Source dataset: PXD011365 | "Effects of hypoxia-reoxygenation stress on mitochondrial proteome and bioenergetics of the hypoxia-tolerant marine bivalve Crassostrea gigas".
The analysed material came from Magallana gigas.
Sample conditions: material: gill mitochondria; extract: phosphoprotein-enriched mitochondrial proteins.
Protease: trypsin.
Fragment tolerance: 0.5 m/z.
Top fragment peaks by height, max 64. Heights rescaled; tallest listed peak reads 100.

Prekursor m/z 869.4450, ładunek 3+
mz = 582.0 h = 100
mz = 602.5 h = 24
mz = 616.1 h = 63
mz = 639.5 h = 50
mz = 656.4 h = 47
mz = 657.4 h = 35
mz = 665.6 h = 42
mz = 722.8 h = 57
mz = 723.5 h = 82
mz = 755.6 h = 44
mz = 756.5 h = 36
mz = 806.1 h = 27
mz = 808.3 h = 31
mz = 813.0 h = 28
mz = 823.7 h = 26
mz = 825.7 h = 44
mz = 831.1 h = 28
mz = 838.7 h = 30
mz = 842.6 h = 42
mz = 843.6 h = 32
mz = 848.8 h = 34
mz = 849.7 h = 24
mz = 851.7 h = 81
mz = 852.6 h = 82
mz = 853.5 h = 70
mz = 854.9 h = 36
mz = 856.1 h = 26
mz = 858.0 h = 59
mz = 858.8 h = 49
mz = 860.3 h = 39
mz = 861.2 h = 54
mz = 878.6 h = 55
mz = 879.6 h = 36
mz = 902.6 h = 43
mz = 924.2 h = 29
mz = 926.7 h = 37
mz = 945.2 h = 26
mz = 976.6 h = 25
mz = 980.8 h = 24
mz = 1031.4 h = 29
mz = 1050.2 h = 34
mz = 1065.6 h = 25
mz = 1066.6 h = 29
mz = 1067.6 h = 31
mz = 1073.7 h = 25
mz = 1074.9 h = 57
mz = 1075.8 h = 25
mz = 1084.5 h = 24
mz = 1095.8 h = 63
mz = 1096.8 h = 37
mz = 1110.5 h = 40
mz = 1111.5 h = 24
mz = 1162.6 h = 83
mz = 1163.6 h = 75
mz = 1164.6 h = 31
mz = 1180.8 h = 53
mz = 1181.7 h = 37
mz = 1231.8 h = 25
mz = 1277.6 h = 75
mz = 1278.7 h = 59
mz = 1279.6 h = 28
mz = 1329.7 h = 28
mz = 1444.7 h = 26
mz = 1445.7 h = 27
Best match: VFGIGEEQKELVDPYFVFSFAGK
Assignment confidence: confident, 99%
Theoretical neutral mass: 2605.3104 Da
Precursor error: +1.0 ppm
Intensity explained: 35%
Cleavages seen: 10 of 22
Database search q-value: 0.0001
Neutral mass: 2605.313 Da
Stretches of unproven order: V1-F2, G3-I4, G5-Q8, K9-L11, F18-K23
Assignments: 616.1 (b11++); 639.5 (y11++); 656.4 (y6); 665.6 (b12++); 722.8 (b13++); 755.6 (y7); 860.3 (b8); 902.6 (y8); 926.7 (b16++); 1065.6 (y9); 1095.8 (y19++); 1162.6 (y10); 1163.6 (y10 13C); 1180.8 (y21++); 1277.6 (y11); 1278.7 (y11 13C); 1329.7 (b12); 1444.7 (b13); 1445.7 (b13 13C)